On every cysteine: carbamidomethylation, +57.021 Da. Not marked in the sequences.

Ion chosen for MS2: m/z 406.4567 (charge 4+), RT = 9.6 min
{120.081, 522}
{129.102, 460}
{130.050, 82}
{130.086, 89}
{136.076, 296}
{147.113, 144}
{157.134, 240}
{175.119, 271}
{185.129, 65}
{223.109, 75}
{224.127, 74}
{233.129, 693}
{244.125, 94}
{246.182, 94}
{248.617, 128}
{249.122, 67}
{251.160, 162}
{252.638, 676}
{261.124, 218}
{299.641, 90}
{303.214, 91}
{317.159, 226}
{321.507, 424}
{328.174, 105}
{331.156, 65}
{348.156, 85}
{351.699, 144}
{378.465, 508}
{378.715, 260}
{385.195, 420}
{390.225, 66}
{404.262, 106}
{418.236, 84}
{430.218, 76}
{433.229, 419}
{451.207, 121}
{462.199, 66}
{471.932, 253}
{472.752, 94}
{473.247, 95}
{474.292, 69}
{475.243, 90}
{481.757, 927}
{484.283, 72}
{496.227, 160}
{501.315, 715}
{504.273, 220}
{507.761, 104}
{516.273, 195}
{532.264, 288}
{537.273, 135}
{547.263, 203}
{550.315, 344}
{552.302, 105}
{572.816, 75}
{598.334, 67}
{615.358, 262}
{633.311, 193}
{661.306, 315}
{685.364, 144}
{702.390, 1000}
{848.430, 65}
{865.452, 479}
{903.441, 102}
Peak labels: 702.390 (y6); 481.757 (y8^2); 501.315 (y4); 233.129 (internal-PY-CO); 120.081 (Imm-F); 865.452 (y7); 321.507 (y8^3); 385.195 (b4); 433.229 (y7^2); 661.306 (b6); 136.076 (Imm-Y); 532.264 (b5); 175.119 (y1); 615.358 (y5); 261.124 (internal-PY); 547.263 (internal-NRFE); 633.311 (a6); 251.160 (y4^2); 685.364 (y6-NH3); 351.699 (y6^2); 537.273 (y9-H2O^2); 404.262 (y3); 328.174 (internal-GNR); 473.247 (y8-NH3^2); 472.752 (y8-H2O^2); 303.214 (y2); 475.243 (internal-GNRF); 348.156 (internal-PYS); 484.283 (y4-NH3); 598.334 (y5-NH3); 462.199 (internal-PYSN); 331.156 (b6^2); 848.430 (y7-NH3)
Interpretation: GGNRFEPYSNPTKR, secure, 99%
Mods: none
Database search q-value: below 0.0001
Protein: Heterogeneous nuclear ribonucleoprotein M (Hnrnpm, Q9D0E1)
Position in protein: 56-69
Residues the ladder does not order: G1-R4

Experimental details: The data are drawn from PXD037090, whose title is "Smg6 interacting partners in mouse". The specimen is from Mus musculus. The sample: material: chromatoid body from testis; genotype: Smg6 germ-cell conditional knockout (Ngn3-Cre); extract: DDX4 immunoprecipitation (chromatoid body isolation). Digestion: trypsin. Spectra from LTQ Orbitrap Elite, fragmentation method HCD.